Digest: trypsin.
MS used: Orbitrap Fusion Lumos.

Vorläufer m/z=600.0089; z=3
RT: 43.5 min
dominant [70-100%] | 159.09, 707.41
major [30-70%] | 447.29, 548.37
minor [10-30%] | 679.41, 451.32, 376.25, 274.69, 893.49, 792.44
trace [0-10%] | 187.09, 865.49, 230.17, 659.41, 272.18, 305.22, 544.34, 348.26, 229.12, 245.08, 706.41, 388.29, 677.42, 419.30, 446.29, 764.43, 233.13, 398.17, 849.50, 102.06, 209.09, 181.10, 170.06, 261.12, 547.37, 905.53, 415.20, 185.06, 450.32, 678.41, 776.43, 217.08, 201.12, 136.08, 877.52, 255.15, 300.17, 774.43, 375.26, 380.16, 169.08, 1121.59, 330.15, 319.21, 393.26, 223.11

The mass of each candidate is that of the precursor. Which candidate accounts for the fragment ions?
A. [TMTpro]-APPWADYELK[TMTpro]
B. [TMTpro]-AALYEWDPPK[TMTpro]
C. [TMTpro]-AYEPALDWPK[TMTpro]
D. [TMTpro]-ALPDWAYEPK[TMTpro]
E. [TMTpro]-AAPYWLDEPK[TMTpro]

The peptide is [TMTpro]-AAPYWLDEPK[TMTpro] (E).

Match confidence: very strong
Fragment ions:
102.06,imm(E)
136.08,imm(Y)
159.09,imm(W)
201.12,int(LD-CO)
217.08,int(DE-CO)
229.12,int(LD)
233.13,int(PY-CO)
245.08,int(DE)
261.12,int(PY)
272.18,int(WL-CO)
274.69,y2++
300.17,int(WL)
305.22,whole tag
348.26,a1
376.25,b1
415.20,int(WLD)
419.30,a2
447.29,b2
451.32,y1
544.34,b3
548.37,y2
659.41,y3-H2O
677.42,y3
679.41,a4
707.41,b4
774.43,y4-H2O
792.44,y4
865.49,a5
893.49,b5
905.53,y5
1121.59,b7